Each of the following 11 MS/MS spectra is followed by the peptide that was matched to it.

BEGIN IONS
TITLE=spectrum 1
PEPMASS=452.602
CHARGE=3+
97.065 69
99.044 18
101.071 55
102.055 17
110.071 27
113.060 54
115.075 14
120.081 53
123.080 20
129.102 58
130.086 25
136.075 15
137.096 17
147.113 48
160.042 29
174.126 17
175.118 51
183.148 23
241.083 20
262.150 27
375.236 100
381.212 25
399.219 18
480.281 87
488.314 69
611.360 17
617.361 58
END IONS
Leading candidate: TPISVLQELLSR (confidence 99%)
Matched peaks: {"y3": 375.236, "b5-H2O": 480.281, "y4": 488.314, "y5": 617.361, "Imm-Q": 101.071, "y1": 175.118, "y2": 262.150, "b4-H2O": 381.212, "b4": 399.219, "Imm-E": 102.055}

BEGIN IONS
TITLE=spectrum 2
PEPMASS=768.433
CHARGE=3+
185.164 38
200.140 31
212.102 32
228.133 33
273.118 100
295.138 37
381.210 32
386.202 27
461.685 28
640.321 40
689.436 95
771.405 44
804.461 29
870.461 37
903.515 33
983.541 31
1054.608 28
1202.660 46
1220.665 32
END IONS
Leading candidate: SANIISGLLTLTESVDPAVFKK (confidence 90%)
Matched peaks: {"b3": 273.118, "y6": 689.436, "NI internal": 228.133, "y8": 903.515, "y11": 1220.665, "NI-CO internal": 200.140, "y7": 804.461, "b4": 386.202}

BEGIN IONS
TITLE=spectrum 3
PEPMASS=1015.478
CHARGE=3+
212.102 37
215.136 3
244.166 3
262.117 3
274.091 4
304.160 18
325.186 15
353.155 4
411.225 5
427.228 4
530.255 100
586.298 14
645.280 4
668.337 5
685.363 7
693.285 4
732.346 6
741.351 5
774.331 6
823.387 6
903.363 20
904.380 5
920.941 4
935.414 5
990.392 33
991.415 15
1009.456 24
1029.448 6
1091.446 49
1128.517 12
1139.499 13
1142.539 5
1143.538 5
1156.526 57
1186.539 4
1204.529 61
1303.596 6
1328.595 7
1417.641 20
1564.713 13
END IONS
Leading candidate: QSHVEELEGFPNLFNVLTSEEDPEER (confidence 99%)
Matched peaks: {"y4": 530.255, "y10": 1204.529, "b10": 1156.526, "y9": 1091.446, "PN internal": 212.102, "y8": 990.392, "b9": 1009.456, "y12": 1417.641, "y7": 903.363, "y2": 304.160, "PNL internal": 325.186, "PNLFN internal": 586.298, "y13": 1564.713, "b10-NH3": 1139.499, "PNLFNV internal": 685.363, "b13-NH3^2+": 732.346, "y6": 774.331, "y11": 1303.596, "b7": 823.387, "b8-NH3": 935.414, "b6-NH3": 693.285, "y10-H2O": 1186.539, "y5": 645.280, "b16^2+": 920.941, "b3": 353.155, "FN internal": 262.117, "LT internal": 215.136}

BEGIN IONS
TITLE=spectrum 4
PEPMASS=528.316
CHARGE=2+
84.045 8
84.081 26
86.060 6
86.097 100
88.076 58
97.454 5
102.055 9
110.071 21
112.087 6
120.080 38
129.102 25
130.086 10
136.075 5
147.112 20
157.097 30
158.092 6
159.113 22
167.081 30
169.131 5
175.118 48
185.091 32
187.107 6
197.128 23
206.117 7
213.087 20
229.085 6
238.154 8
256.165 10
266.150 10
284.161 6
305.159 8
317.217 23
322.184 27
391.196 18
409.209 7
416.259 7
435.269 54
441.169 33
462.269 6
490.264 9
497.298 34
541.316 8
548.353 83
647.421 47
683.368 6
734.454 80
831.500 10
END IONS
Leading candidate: [Gln->pyro-Glu]-QLPSVILFR (confidence 99%)
Matched peaks: {"Imm-L/I": 86.097, "y4": 548.353, "b7": 734.454, "y3": 435.269, "y1": 175.118, "y5": 647.421, "Imm-F": 120.080, "PS internal": 185.091, "PS-CO internal": 157.097, "PS-H2O internal": 167.081, "y2": 322.184, "a2": 197.128, "SV-CO internal": 159.113, "b4-H2O": 391.196, "y7": 831.500, "PSV-H2O internal": 266.150, "b5-H2O": 490.264, "a1": 84.045, "y2-NH3": 305.159, "b4": 409.209, "y7^2+": 416.259, "y1-NH3": 158.092, "PSV internal": 284.161, "Imm-R-NH3": 112.087, "SV internal": 187.107}

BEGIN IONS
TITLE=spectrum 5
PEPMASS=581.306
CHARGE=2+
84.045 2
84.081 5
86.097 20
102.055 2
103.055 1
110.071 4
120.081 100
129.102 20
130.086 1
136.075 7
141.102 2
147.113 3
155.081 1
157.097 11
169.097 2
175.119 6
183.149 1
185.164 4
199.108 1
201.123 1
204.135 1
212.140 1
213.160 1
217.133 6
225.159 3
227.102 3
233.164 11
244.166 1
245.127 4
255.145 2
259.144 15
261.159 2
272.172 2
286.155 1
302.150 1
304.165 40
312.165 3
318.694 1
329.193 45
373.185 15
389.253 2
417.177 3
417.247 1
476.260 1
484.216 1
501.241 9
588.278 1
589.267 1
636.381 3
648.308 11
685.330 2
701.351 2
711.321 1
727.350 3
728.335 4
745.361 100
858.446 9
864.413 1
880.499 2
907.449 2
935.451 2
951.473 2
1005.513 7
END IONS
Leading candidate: GVFLPFGDGPR (confidence 99%)
Matched peaks: {"y7": 745.361, "Imm-F": 120.081, "y3": 329.193, "b3": 304.165, "a2": 129.102, "Imm-L/I": 86.097, "y7^2+": 373.185, "y6": 648.308, "b2": 157.097, "FL-CO internal": 233.164, "y8": 858.446, "y5": 501.241, "y9": 1005.513, "PF-CO internal": 217.133, "y1": 175.119, "y7-NH3": 728.335, "PF internal": 245.127, "y7-H2O": 727.350, "PFGD internal": 417.177, "y3-NH3": 312.165, "a4": 389.253, "FL internal": 261.159, "y2-NH3": 255.145, "y2": 272.172, "y5-NH3": 484.216, "b3-H2O": 286.155, "GP internal": 155.081, "PFG internal": 302.150, "b4": 417.247}

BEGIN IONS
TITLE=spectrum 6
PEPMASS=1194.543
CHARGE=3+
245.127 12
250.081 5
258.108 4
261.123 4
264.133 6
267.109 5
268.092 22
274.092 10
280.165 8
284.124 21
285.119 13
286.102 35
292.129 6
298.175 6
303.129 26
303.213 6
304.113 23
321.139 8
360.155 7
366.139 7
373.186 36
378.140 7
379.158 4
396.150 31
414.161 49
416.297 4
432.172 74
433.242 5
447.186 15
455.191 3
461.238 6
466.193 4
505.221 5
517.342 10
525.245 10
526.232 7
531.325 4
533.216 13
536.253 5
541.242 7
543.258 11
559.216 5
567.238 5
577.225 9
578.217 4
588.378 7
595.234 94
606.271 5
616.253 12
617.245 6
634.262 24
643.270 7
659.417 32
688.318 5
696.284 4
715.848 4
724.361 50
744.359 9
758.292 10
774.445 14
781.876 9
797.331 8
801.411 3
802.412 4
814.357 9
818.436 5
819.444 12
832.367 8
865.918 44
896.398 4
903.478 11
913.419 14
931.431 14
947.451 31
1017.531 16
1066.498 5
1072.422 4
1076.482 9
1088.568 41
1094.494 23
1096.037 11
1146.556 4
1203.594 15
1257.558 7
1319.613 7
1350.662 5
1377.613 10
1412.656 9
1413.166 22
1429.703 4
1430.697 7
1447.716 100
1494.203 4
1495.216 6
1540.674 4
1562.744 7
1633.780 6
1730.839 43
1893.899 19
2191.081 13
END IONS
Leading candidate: [Acetyl]-SSSQYYPFQC[Carbamidomethyl]TPTVYPADPFDANEDAATLRK (confidence 99%)
Matched peaks: {"y13": 1447.716, "b5": 595.234, "b4": 432.172, "y13^2+": 724.361, "b4-H2O": 414.161, "y16^2+": 865.918, "y16": 1730.839, "y10": 1088.568, "PFQ internal": 373.186, "b3-H2O": 286.102, "y6": 659.417, "y17^2+": 947.451, "SSQ internal": 303.129, "PFQC[Carbamidomethyl]T internal": 634.262, "b3": 304.113, "y25^2+ isotope": 1413.166, "PAD internal": 284.124, "y17": 1893.899, "y9": 1017.531, "y11": 1203.594, "YPAD internal": 447.186, "y7": 774.445, "PFQC[Carbamidomethyl] internal": 533.216, "y20": 2191.081, "SSQ-H2O internal": 285.119, "PF internal": 245.127, "y20^2+": 1096.037, "y8": 903.478, "b6": 758.292, "y4": 517.342, "b5-H2O": 577.225, "y14^2+": 781.876, "y25^2+": 1412.656, "PTV-H2O internal": 280.165, "PADPFD internal": 643.270, "y5": 588.378, "y13-NH3": 1430.697, "DPF internal": 360.155, "y14": 1562.744, "PTVY internal": 461.238, "QY internal": 292.129, "PTV internal": 298.175, "QY-CO internal": 264.133, "y15": 1633.780, "y2": 303.213, "y12": 1350.662, "a5": 567.238, "YPFQ internal": 536.253, "y13-NH3^2+": 715.848, "SSQY internal": 466.193, "DAA internal": 258.108, "y21^2+": 1146.556, "y13-H2O": 1429.703, "y3": 416.297, "YP internal": 261.123, "SQY internal": 379.158, "y26^2+": 1494.203, "QYY internal": 455.191}

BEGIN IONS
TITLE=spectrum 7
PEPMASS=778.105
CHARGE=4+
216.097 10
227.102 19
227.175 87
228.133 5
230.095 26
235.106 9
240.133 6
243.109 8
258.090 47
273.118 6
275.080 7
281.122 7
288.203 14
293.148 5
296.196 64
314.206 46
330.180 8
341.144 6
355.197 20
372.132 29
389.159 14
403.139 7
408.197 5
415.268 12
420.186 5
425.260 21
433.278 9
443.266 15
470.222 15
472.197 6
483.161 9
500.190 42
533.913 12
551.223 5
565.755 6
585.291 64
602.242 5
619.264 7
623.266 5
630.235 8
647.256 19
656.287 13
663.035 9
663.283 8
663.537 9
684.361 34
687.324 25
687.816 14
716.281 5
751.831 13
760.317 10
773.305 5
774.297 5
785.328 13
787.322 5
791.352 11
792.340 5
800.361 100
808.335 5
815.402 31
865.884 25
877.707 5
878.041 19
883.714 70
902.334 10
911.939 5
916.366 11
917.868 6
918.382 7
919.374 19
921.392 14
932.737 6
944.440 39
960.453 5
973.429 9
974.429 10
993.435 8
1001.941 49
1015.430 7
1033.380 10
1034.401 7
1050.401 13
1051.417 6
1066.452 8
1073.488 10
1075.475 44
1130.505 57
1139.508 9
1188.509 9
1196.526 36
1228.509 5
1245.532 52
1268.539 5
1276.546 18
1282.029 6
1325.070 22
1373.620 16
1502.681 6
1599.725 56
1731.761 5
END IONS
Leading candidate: ILSFPC[Carbamidomethyl]NQFGSQMPEKDGEEMVC[Carbamidomethyl]HLR (confidence 99%)
Matched peaks: {"y13^2+": 800.361, "b2": 227.175, "y22^3+": 883.714, "b3-H2O": 296.196, "y4": 585.291, "y9": 1130.505, "y13": 1599.725, "y10": 1245.532, "y17^2+": 1001.941, "PC[Carbamidomethyl] internal": 258.090, "b3": 314.206, "y18^2+": 1075.475, "PC[Carbamidomethyl]NQ internal": 500.190, "y7": 944.440, "y20^2+": 1196.526, "y5": 684.361, "y6": 815.402, "PC[Carbamidomethyl]N internal": 372.132, "PC[Carbamidomethyl]-CO internal": 230.095, "y11^2+": 687.324, "y14^2+": 865.884, "y22^2+": 1325.070, "y3": 425.260, "PEK internal": 355.197, "PE internal": 227.102, "PC[Carbamidomethyl]NQF internal": 647.256, "y21^2+": 1276.546, "y11": 1373.620, "PEKD internal": 470.222, "b4-H2O": 443.266, "y2": 288.203, "y15-NH3^2+": 921.392, "PEKDGE internal": 656.287, "y12^2+": 751.831, "y13^3+": 533.913, "y13-H2O^2+": 791.352, "y8": 1073.488, "SQ internal": 216.097, "SF internal": 235.106, "y19^2+": 1139.508, "y16^2+": 973.429, "y18-H2O^2+": 1066.452, "NQ internal": 243.109, "y17-NH3^2+": 993.435, "C[Carbamidomethyl]N internal": 275.080, "C[Carbamidomethyl]NQ internal": 403.139, "y12": 1502.681, "GSQ internal": 273.118, "y23^3+": 932.737, "y9^2+": 565.755, "y4^2+": 293.148, "b8": 960.453, "y6^2+": 408.197, "QFGS internal": 420.186, "y10-NH3": 1228.509, "y10^2+": 623.266}

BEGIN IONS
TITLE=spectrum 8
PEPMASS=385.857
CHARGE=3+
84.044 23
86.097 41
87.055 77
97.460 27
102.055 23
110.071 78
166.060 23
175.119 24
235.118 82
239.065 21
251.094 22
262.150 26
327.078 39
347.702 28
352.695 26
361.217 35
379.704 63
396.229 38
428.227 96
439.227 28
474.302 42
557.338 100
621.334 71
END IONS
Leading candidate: NGEPHM[Oxidation]IVSR (confidence 99%)
Matched peaks: {"y5-CH4SO": 557.338, "y7^2+": 428.227, "PH internal": 235.118, "Imm-H": 110.071, "a1": 87.055, "y5": 621.334, "y6^2+": 379.704, "y4": 474.302, "Imm-L/I": 86.097, "y7-CH4SO^2+": 396.229, "y3": 361.217, "y6-CH4SO^2+": 347.702, "y2": 262.150, "y1": 175.119, "Imm-E-H2O": 84.044, "Imm-E": 102.055}

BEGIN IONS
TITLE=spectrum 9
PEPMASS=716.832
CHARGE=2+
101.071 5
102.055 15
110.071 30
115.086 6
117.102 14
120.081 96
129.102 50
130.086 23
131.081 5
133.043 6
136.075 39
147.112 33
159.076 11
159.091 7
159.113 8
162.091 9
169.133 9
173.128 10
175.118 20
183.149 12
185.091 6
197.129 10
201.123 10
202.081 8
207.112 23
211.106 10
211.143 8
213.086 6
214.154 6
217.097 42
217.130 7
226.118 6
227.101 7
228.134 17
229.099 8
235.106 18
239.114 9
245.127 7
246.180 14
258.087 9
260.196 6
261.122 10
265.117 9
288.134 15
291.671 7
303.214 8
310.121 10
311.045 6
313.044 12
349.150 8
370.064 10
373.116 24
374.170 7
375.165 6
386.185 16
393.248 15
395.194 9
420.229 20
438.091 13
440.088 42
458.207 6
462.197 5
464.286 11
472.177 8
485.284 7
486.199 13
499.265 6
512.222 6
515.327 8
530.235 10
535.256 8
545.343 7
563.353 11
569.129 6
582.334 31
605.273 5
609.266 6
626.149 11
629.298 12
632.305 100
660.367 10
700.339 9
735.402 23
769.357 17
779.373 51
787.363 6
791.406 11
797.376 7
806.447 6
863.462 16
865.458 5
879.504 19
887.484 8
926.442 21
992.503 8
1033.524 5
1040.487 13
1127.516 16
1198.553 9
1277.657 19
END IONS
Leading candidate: FSASNFFPDC[Carbamidomethyl]IK (confidence 99%)
Matched peaks: {"y5": 632.305, "Imm-F": 120.081, "y6": 779.373, "y1-H2O": 129.102, "b2-H2O": 217.097, "y1": 147.112, "PDC[Carbamidomethyl] internal": 373.116, "a2": 207.112, "y1-NH3": 130.086, "y7": 926.442, "y3": 420.229, "b2": 235.106, "y9": 1127.516, "b3-H2O": 288.134, "PDC[Carbamidomethyl]I internal": 486.199, "y8": 1040.487, "y10": 1198.553, "y4": 535.256, "SNF internal": 349.150, "b4-H2O": 375.165, "y2": 260.196, "Imm-C(cam)": 133.043}

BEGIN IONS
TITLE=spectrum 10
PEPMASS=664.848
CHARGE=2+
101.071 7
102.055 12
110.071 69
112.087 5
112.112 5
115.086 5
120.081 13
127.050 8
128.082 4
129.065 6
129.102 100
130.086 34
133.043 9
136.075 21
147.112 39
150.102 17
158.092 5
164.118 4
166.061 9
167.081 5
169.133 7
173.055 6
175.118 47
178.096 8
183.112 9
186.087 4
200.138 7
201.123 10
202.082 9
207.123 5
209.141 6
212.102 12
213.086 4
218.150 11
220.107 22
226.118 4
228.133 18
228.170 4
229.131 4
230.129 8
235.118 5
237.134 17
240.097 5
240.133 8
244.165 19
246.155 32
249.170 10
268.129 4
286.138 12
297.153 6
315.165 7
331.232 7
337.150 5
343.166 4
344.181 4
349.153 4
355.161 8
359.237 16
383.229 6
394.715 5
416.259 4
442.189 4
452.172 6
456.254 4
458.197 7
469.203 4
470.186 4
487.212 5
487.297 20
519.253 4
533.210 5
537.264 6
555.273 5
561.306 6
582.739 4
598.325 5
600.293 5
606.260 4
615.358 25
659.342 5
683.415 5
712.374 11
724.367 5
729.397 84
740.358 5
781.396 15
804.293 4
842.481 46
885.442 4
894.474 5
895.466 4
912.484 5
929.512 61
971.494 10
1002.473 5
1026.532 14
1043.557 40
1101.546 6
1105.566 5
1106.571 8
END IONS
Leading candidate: GDLNSLNQQIAR (confidence 99%)
Matched peaks: {"y6": 729.397, "y8": 929.512, "y1": 175.118, "y7": 842.481, "y9": 1043.557, "y2": 246.155, "y5": 615.358, "y4": 487.297, "y3": 359.237, "y9-NH3": 1026.532, "b3": 286.138, "y6-NH3": 712.374, "Imm-Q": 101.071, "LNS internal": 315.165, "LNS-H2O internal": 297.153, "b2": 173.055, "b6": 600.293, "y8-NH3": 912.484, "Imm-R-NH3": 112.087, "b5": 487.212, "y5-NH3": 598.325, "y1-NH3": 158.092, "y2-NH3": 229.131, "y8-H2O^2+": 456.254, "b5-H2O": 469.203, "b5-NH3": 470.186, "b3-H2O": 268.129}

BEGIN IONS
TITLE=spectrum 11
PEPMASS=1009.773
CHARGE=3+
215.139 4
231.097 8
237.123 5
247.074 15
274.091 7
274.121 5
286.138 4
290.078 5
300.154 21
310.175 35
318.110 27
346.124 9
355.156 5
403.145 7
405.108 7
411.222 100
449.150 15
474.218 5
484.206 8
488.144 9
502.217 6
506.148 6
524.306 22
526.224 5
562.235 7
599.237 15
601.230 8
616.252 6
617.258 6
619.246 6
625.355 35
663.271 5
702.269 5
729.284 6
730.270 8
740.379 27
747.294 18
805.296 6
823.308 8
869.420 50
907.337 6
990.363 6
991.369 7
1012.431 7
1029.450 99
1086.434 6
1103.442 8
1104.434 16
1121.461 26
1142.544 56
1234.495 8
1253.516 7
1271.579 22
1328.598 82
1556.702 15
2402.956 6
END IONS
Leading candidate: TEDGVNMC[Carbamidomethyl]TLM[Oxidation]AMDLGELC[Carbamidomethyl]EDTITYK with an M+1 precursor (confidence 90%)
Matched peaks: {"y3": 411.222, "y8": 1029.450, "y11": 1328.598, "y9": 1142.544, "y7": 869.420, "y2": 310.175, "y5": 625.355, "y6": 740.379, "AMD internal": 318.110, "b10": 1121.461, "y10": 1271.579, "y4": 524.306, "LGE internal": 300.154, "b7": 747.294, "b10-NH3": 1104.434, "y13": 1556.702, "MD internal": 247.074, "b6-NH3": 599.237, "b3": 346.124, "b10-H2O": 1103.442, "b7-NH3": 730.270, "b2": 231.097, "b5-H2O": 484.206, "C[Carbamidomethyl]ED internal": 405.108, "b4": 403.145, "y8-NH3": 1012.431, "b9-H2O isotope": 991.369, "b6 isotope": 617.258, "b6": 616.252, "b5": 502.217, "b7-H2O": 729.284, "b8": 907.337, "b9-H2O": 990.363, "C[Carbamidomethyl]E internal": 290.078, "LC[Carbamidomethyl] internal": 274.121, "a5": 474.218, "DLG internal": 286.138, "TL internal": 215.139}

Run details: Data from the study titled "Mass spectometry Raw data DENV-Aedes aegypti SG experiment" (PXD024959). Species in the dataset: Aedes aegypti and Dengue virus. The study looks for Aedes aegypti salivary gland proteins that bind dengue virus particles. Sucrose-purified DENV2 virions were incubated with or without salivary gland extract, re-purified on a sucrose gradient and analysed by LC-MS/MS in three biological replicates. Candidate binders were then tested by RNAi in cells and mosquitoes. Cleavage enzyme: trypsin.